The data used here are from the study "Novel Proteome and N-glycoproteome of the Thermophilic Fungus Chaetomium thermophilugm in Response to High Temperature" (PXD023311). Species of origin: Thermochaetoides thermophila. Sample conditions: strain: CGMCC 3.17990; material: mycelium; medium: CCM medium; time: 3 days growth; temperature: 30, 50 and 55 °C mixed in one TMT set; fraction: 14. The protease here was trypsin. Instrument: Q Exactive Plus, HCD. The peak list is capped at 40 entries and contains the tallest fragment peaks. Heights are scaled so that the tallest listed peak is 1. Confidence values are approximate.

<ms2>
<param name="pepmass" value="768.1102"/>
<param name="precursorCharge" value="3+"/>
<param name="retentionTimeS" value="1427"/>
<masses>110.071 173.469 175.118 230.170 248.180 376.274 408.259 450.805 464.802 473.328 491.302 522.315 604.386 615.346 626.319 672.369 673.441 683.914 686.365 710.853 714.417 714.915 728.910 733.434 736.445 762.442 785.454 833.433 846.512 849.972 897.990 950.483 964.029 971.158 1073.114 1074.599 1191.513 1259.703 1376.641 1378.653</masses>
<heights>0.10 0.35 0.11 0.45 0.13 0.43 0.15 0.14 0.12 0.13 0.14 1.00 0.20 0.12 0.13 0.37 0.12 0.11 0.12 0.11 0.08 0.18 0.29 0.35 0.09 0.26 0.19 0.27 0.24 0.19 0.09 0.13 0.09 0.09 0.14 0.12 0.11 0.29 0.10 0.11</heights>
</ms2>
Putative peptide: [TMT6plex]-K[TMT6plex]NNIN[Deamidated]GENLLELDK[TMT6plex] (prob. 0.99)
Chemical formula: C92[13C]12H175N22[15N]3O32; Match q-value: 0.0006; Protein match: mitogen-activated protein kinase (CTHT_0022860, G0S4H6); Protein positions: 80-93; Species: Chaetomium thermophilum; Stretches of unproven order: K1-N3, G6-E7
Matched peaks:
* 376.274 = y1+
* 491.302 = y2+
* 604.386 = y3+
* 733.434 = y4+
* 846.512 = y5+
* 1259.703 = y9+
* 408.259 = b3++
* 464.802 = b4++
* 522.315 = b5++
* 615.346 = b7++
* 672.369 = b8++
* 728.910 = b9++
* 785.454 = b10++
* 849.972 = b11++
* 964.029 = b13++
* 762.442 = precursor-NH3+++
* 230.170 = intact tag